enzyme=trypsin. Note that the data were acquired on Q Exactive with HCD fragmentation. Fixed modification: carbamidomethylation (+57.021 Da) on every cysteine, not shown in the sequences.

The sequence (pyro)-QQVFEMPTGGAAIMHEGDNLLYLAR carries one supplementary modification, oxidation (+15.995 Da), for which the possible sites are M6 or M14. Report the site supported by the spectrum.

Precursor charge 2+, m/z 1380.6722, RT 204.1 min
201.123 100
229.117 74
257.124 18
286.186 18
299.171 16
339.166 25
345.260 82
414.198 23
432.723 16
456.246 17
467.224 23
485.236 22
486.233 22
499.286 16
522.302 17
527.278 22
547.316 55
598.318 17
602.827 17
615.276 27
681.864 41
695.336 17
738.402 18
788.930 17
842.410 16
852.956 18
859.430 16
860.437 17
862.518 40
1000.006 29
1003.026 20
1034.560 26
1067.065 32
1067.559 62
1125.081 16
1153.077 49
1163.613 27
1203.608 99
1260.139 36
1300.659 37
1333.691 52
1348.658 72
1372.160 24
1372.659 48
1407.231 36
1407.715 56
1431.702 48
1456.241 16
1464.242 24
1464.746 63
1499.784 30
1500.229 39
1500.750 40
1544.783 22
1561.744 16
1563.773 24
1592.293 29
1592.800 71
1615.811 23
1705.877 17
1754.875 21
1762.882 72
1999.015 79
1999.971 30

M6 is the modified position, so the peptide reads (pyro)-QQVFEM(ox)PTGGAAIMHEGDNLLYLAR. Take y19^2 at 1000.006, y12 at 1431.702 and y19 at 1999.015: this evidence fits M6 and not M14.

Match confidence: 0.90
Peaks accounted for: 257.124 -> int GGAA, 339.166 -> b3, 456.246 -> int DNLL, 486.233 -> b4, 522.302 -> y4, 615.276 -> b5, 862.518 -> y7, 1000.006 -> y19^2, 1034.560 -> y9, 1163.613 -> y10, 1300.659 -> y11, 1348.658 -> p-CH4SO^2, 1372.160 -> p-NH3^2, 1372.659 -> p-NH3^2 iso1, 1431.702 -> y12, 1544.783 -> y13, 1615.811 -> y14, 1999.015 -> y19